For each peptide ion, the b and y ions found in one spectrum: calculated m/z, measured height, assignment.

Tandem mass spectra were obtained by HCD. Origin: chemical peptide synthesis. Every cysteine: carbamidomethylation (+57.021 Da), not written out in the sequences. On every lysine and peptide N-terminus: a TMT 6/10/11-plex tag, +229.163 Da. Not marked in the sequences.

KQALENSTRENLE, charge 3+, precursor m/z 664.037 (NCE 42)
393.766,100(b3^2+) 358.247,83(b2^2+) 514.829,59(b5^2+) 571.850,54(b6^2+) 450.308,45(b4^2+) 294.218,38(b1^2+) 615.366,29(b7^2+) 148.060,27(y1)
962.454,27(y8) 587.428,22(b1) 1091.496,15(y9) 665.890,14(b8^2+) 1204.580,14(y10) 1275.618,14(y11) 848.411,13(y7) 261.145,11(y2)
715.487,11(b2) 761.379,11(y6) 660.331,10(y5) 786.524,9(b3) 1403.676,9(y12)

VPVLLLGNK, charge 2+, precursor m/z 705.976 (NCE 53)
329.239,100(b1) 376.276,23(y1) 547.340,23(y3) 525.360,15(b3) 426.291,12(b2) 660.424,10(y4) 490.319,9(y2) 638.444,7(b4)
773.508,3(y5) 751.528,2(b5) 886.592,1(y6)

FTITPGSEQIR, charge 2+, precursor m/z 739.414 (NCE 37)
692.418,100(b4) 786.410,85(y7) 478.286,84(b2) 377.239,63(b1) 175.119,59(y1) 1101.590,58(y10) 591.370,55(b3) 887.458,38(y8)
1000.542,30(y9) 416.262,28(y3) 1062.567,24(b8) 1303.710,19(b10) 846.492,14(b6) 933.524,14(b7) 1190.625,13(b9) 288.203,8(y2)
689.358,8(y6) 545.304,6(y4) 632.336,5(y5)

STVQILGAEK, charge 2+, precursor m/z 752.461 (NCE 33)
746.461,100(y5) 633.377,94(y4) 645.377,88(b4) 758.461,84(b5) 376.276,56(y1) 517.318,53(b3) 871.545,53(b6) 418.250,40(b2)
859.545,36(y6) 987.604,34(y7) 317.202,33(b1) 505.318,25(y2) 576.355,20(y3) 1128.646,18(b9) 928.567,15(b7) 999.604,15(b8)
1086.672,15(y8) 1187.720,15(y9)

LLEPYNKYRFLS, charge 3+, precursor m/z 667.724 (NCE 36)
708.896,100(y9^2+) 585.381,98(b3) 343.254,39(b1) 658.903,31(b7^2+) 456.338,28(b2) 829.959,22(y11^2+) 773.417,11(y10^2+) 740.434,10(b8^2+)
1416.784,7(y9) 685.367,6(y5) 219.134,5(y2) 522.303,5(y4) 578.837,5(y7^2+) 845.497,4(b5) 521.816,3(y6^2+) 682.434,3(b4)
892.019,3(b10^2+) 106.050,2(y1) 1156.668,2(y7) 366.202,1(y3) 818.485,1(b9^2+) 959.540,1(b6) 1042.625,1(y6) 1319.731,1(y8)
1545.826,1(y10)

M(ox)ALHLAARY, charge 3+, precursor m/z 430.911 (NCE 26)
593.341,100(y5) 480.257,86(y4) 561.327,50(b3) 349.696,44(b4^2+) 448.243,27(b2) 365.703,22(y6^2+) 730.399,18(y6) 409.219,11(y3)
698.386,9(b4) 377.206,6(b1) 406.239,6(b5^2+) 441.757,3(b6^2+) 182.081,2(y1) 297.174,2(y5^2+) 338.182,2(y2) 477.276,2(b7^2+)
422.245,1(y7^2+) 457.764,1(y8^2+) 843.484,1(y7)

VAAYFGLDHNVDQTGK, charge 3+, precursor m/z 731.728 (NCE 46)
471.313,100(b3) 634.376,78(b4) 400.276,65(b2) 329.239,45(b1) 838.466,42(b6) 433.297,35(y2) 376.276,34(y1) 1066.577,29(b8)
534.345,25(y3) 781.445,21(b5) 662.403,16(y4) 777.430,16(y5) 951.550,7(b7) 602.322,4(b9^2+) 876.499,4(y6) 990.542,4(y7)
659.343,2(b10^2+)

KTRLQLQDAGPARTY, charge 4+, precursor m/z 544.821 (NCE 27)
481.301,100(b8^3+) 504.980,50(b9^3+) 523.987,50(b10^3+) 442.959,33(b7^3+) 664.341,33(y6) 304.164,17(y5^2+) 607.320,17(y5) 735.378,17(y7)

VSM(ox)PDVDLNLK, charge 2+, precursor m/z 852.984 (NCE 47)
416.271,100(b2) 329.239,93(b1) 376.276,65(y1) 489.360,26(y2) 603.403,17(y3) 716.487,16(y4) 831.514,6(y5) 563.306,4(b3)
930.582,4(y6) 1142.662,2(y8) 775.386,1(b5) 989.481,1(b7)

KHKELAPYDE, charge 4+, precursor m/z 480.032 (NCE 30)
465.641,100(b6^3+) 590.689,78(b9^3+) 552.346,37(b8^3+) 148.060,18(y1) 441.962,18(b5^3+) 497.992,16(b7^3+) 263.087,14(y2) 404.267,9(b4^3+)
697.958,4(b6^2+) 523.203,2(y4) 361.253,1(b3^3+) 662.439,1(b5^2+)